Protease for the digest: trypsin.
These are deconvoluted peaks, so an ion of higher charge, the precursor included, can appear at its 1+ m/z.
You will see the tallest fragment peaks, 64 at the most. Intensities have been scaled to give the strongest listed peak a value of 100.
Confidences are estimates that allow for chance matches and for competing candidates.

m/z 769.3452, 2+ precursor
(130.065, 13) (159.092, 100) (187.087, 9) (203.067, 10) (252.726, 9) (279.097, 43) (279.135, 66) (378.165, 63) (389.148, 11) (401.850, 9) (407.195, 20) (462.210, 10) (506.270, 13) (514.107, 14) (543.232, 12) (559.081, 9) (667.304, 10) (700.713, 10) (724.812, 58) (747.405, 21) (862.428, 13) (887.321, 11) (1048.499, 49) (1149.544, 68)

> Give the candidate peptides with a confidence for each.
DSWTADDLQVMEK (prob. 0.99)

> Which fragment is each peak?
407.20: y(3)
506.27: y(4)
747.41: y(6)
862.43: y(7)
1048.50: y(9)
1149.54: y(10)
203.07: b(2)
389.15: b(3)
159.09: imm. W

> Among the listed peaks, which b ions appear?
b2 and b3.

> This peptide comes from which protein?
Mediator of RNA polymerase II transcription subunit 14 (LOC113492725, A0A7E5VD27, Trichoplusia ni), residues 1199 to 1211.

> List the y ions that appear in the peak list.
y3, y4, y6, y7, y9 and y10.